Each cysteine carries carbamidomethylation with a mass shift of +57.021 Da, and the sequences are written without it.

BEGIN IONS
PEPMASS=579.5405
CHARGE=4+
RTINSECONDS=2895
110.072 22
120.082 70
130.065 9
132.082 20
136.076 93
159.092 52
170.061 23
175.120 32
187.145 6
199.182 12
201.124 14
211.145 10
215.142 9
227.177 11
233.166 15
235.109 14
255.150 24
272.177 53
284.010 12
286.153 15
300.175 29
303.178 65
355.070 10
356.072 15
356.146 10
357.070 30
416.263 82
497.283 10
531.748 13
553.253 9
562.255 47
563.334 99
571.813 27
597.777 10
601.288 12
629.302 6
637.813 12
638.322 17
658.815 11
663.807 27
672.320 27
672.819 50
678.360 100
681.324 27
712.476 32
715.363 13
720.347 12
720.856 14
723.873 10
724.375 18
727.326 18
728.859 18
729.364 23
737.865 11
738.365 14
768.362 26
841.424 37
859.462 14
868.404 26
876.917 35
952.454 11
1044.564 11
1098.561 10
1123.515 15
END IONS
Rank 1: WLITHYHEHGSLYDFLQR
Assignment confidence: 99%
Lower-ranked matches: -
Mods: none; Calculated monoisotopic mass: 2314.1283 Da; Error: +2.0 ppm; Matched intensity: 61%; Bonds covered: 11 of 17; From protein: Activin receptor type-1-like (ACVRL1, P37023); Position in protein: 274-291; Organism: Homo sapiens; Order not fixed by the main ion series: W1-L2, I3-T4, H5-H9
Peaks accounted for: {"imm. H": 110.07, "imm. F": 120.08, "imm. Y": 136.08, "imm. W": 159.09, "y(1)": 175.12, "internal IT-CO": 187.15, "internal LI-CO": 199.18, "internal SL": 201.12, "internal IT": 215.14, "internal LI": 227.18, "a(2)": 272.18, "y(2)-NH3": 286.15, "b(2)": 300.18, "y(2)": 303.18, "y(3)": 416.26, "y(4)": 563.33, "y(14)+++": 601.29, "b(10)++": 637.81, "b(11)-H2O++": 672.32, "y(5)": 678.36, "b(11)++": 681.32, "b(12)-H2O++": 728.86, "b(12)-H2O++ isotope": 729.36, "b(12)++": 737.87, "b(12)++ isotope": 738.37, "y(6)": 841.42, "b(14)++": 876.92, "y(9)": 1098.56}

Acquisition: organism=Homo sapiens. MS/MS fragmentation: HCD.